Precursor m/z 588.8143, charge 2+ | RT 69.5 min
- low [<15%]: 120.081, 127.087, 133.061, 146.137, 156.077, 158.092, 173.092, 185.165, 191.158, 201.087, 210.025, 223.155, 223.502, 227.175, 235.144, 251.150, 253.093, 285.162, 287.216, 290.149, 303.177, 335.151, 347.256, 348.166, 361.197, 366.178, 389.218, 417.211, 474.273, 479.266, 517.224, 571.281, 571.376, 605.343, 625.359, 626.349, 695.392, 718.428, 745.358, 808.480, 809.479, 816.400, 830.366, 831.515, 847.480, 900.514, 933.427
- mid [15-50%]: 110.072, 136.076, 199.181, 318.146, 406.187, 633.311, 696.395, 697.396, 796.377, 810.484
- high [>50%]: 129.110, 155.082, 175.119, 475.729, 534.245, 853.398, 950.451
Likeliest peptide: ILPGYVQAC[Carbamidomethyl]R - 0.99
Molecular formula: C52H85N15O14S; Error: +1.6 ppm; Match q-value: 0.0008; Taxon: Homo sapiens; Specificity: one end was not made by the enzyme
Marked peaks: 127.087 is int(PG-CO); 136.076 is Y immonium; 155.082 is int(PG); 158.092 is y1-NH3; 175.119 is y1; 199.181 is a2; 227.175 is b2; 318.146 is int(PGY); 335.151 is y2; 406.187 is y3; 417.211 is int(PGYV); 475.729 is y8(2+); 517.224 is y4-NH3; 534.245 is y4; 633.311 is y5; 796.377 is y6; 853.398 is y7; 933.427 is y8-NH3; 950.451 is y8

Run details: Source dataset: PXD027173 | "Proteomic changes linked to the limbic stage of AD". Biological source: Homo sapiens. Sample conditions: material: brain tissue, entorhinal cortex; clinical group: Alzheimer's disease (Braak stage III-IV); extract: NAS-d3 chemical acetylation, unenriched peptides (global proteome and acetylome). The proteins underwent trypsin digestion. Spectra were recorded on Q Exactive HF using HCD fragmentation.